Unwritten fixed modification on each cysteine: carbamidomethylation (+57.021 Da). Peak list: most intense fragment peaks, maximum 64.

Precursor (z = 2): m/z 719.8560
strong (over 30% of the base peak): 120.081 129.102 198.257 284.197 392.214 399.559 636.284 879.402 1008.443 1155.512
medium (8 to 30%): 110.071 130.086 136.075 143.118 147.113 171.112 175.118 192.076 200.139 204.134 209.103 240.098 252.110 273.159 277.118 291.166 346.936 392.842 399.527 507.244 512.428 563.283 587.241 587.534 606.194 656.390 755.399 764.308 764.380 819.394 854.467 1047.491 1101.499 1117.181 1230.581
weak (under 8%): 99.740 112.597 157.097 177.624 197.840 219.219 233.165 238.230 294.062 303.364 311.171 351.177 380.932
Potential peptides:
- IGLFEDKEDTSGK (almost certain, 99%)
Chemical formula: C62H99N15O24 | Monoisotopic mass: 1437.6987 Da | Error: -0.9 ppm | Backbone bonds with an ion: 11 of 12 | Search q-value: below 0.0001 | Protein's organism: Schistosoma mansoni
Matched peaks:
120.081  imm(F)
129.102  y(1)-H2O
130.086  y(1)-NH3
143.118  a(2)
147.113  y(1)
171.112  b(2)
204.134  y(2)
273.159  y(3)-H2O
277.118  internal FE
284.197  b(3)
291.166  y(3)
392.214  y(4)
507.244  y(5)
636.284  y(6)
764.380  y(7)
879.402  y(8)
1008.443  y(9)
1047.491  b(9)
1155.512  y(10)

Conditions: Species: Schistosoma mansoni. Sample details: material: esophageal fragment of adult worm; time: adult, 45 days after mouse infection. Protein digestion was performed with trypsin. Instrument | Q Exactive HF.